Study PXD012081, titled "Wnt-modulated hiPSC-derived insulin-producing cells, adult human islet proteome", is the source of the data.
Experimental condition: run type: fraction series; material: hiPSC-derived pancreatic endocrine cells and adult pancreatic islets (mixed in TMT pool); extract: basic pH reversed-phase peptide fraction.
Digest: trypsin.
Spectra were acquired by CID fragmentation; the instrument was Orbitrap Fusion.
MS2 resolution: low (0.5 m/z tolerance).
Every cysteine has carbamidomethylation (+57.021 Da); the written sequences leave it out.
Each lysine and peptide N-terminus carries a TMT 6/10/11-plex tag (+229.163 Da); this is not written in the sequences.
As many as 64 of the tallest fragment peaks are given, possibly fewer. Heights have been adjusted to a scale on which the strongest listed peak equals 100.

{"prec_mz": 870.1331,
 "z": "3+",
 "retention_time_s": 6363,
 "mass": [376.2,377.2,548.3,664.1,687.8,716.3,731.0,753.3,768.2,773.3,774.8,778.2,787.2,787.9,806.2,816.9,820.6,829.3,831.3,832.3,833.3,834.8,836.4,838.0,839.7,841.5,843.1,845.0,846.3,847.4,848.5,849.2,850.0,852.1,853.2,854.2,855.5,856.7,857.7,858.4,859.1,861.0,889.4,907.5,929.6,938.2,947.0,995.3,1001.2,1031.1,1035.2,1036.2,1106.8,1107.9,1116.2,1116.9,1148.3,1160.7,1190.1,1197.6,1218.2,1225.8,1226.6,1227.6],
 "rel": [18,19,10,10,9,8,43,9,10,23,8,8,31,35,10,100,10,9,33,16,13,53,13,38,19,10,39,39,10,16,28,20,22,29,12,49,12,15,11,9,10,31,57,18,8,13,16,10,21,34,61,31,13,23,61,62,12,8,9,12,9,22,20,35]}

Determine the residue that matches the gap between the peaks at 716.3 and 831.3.
Taking the difference yields 115.0, in agreement with aspartate (D), residue mass 115.0.

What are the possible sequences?
#1 FPIEDASNKLPCNCGAK (almost certain, 99%)

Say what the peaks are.
376.2  y1+ +K
778.2  y5+
753.3  y9++
854.2  y11++ +SN
889.4  y12++ +A
947.0  y13++ +D
377.2  b1+ +F
716.3  b4+ +PIE
831.3  b5+ +D
731.0  b9++
787.9  b10++ +L
836.4  b11++ +P
938.2  y13-H2O++ or y6+
1116.9  y16++ or b16++
832.3  b5+ isotope

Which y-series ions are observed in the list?
y1, y5, y9, y11, y12 and y13.

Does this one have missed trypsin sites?
Total missed: 1 (after K9).

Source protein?
Histone-lysine N-methyltransferase 2A (KMT2A, Q03164), residues 3946 to 3962; number of other genes with the same peptide: 1.

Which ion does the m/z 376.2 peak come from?
At m/z 376.2: y1+, corresponding to the last residue (K), charge 1+.